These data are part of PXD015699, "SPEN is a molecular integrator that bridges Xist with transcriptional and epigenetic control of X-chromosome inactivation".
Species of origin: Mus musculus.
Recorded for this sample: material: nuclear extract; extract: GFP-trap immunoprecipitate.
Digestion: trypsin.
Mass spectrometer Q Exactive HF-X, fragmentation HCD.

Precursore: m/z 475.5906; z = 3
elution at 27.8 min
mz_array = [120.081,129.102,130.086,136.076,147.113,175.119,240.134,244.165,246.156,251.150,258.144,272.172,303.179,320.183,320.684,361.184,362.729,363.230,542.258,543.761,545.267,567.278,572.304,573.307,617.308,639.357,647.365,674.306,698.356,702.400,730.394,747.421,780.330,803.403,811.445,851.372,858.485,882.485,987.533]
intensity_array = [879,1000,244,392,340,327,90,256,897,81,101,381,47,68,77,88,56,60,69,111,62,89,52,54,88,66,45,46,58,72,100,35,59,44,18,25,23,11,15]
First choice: MLRESLKEYQK
Assignment confidence: confident
Mods: none
Calculated mass: 1423.7493 Da
Explained intensity: 38%
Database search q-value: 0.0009
Measured neutral mass: 1423.750 Da
Annotation: 129.102 (y1-H2O+) | 130.086 (y1-NH3+) | 136.076 (imm. Y) | 147.113 (y1+) | 258.144 (y2-NH3+) | 567.278 (y4+) | 617.308 (b5+) | 647.365 (y10++) | 702.400 (a6+) | 730.394 (b6+) | 858.485 (b7+) | 987.533 (b8+)